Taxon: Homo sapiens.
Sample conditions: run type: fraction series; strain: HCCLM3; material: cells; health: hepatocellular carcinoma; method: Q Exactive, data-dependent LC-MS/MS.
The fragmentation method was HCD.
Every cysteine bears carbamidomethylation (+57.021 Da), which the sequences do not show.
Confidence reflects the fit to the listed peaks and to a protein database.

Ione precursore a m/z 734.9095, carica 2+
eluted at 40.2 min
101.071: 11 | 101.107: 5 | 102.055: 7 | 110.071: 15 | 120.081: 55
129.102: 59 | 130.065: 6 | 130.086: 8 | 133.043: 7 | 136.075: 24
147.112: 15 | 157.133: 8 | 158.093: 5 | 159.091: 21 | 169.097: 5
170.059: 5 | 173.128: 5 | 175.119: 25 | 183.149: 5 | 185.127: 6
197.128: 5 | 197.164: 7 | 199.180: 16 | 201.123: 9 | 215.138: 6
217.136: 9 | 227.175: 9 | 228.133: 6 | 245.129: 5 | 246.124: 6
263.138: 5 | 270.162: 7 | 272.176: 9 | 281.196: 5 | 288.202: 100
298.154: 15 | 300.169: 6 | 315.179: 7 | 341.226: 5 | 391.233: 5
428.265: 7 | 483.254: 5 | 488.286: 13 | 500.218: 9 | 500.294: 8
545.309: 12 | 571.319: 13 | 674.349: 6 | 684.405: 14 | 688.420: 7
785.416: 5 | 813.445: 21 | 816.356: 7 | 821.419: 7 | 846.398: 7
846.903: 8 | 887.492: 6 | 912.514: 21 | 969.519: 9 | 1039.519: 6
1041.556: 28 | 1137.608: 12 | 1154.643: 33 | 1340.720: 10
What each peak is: 101.11 = a1 | 102.06 = imm(E) | 157.13 = internal IA-CO | 158.09 = y1-NH3 | 159.09 = imm(W) | 169.10 = internal AP | 175.12 = y1 | 185.13 = internal IA | 272.18 = internal WL-CO | 288.20 = y2 | 298.15 = b2-NH3 | 300.17 = internal WL | 315.18 = b2 | 428.27 = b3 | 483.25 = y4-NH3 | 571.32 = y5 | 684.41 = y6 | 785.42 = b6 | 813.45 = y7 | 912.51 = y8 | 1041.56 = y9 | 1137.61 = y10-NH3 | 1154.64 = y10 | 1340.72 = y11
Possible peptides:
1. KWLEVEIAPDIR - very high
Chemical formula: C68H109N17O19
Theoretical neutral mass: 1467.8086 Da
Error: -2.8 ppm
Matched intensity: 48%
Bonds covered: 9 of 11
Protein match: Protein RRP5 homolog (PDCD11, Q14690)
Protein positions: 1164-1175
Neutral mass: 1467.804 Da
Residues whose order the peaks leave open: A8-D10